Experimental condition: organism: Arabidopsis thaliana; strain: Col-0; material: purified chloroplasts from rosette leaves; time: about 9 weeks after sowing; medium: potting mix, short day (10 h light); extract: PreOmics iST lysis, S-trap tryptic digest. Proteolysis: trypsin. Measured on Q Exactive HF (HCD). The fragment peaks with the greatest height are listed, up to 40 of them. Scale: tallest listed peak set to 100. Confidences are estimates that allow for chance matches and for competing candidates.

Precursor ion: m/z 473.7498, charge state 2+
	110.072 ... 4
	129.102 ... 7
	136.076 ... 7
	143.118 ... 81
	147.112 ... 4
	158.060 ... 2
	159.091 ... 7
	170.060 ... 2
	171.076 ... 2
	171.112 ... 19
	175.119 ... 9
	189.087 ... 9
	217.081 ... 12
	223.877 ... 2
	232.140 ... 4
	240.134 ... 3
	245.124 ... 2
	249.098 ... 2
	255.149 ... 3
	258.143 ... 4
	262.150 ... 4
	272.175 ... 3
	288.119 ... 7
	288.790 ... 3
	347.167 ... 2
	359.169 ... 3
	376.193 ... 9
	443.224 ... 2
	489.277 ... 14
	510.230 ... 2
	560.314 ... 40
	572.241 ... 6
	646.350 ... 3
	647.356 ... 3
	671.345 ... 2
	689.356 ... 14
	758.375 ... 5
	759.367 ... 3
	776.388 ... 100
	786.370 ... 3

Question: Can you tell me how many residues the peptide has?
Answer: Residue count: 9.

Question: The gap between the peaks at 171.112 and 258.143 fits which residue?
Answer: The step is 87.031; serine (S) has residue mass 87.032 and matches it.

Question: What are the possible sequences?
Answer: AVSEALNSR [99%]

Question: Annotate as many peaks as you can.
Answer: 175.119 [y1], 262.150 [y2], 376.193 [y3], 489.277 [y4], 560.314 [y5], 689.356 [y6], 776.388 [y7], 171.112 [b2], 258.143 [b3], 245.124 [y2-NH3], 359.169 [y3-NH3], 671.345 [y6-H2O], 758.375 [y7-H2O], 759.367 [y7-NH3], 240.134 [b3-H2O], 143.118 [a2], 189.087 [int. SE-CO], 217.081 [int. SE], 288.119 [int. SEA]

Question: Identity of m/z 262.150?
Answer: The peak at m/z 262.150 comes from y2, that is, the last 2 residues (SR), charge 1+.

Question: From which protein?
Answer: Bifunctional aspartokinase/homoserine dehydrogenase 1, chloroplastic (AKHSDH1, Q9SA18, Arabidopsis thaliana), residues 456 to 464; number of other genes with the same peptide: 4.

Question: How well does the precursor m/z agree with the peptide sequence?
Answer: The theoretical m/z is 473.7513, which gives an error of -3.1 ppm.

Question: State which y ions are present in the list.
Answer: y1, y2, y3, y4, y5, y6 and y7.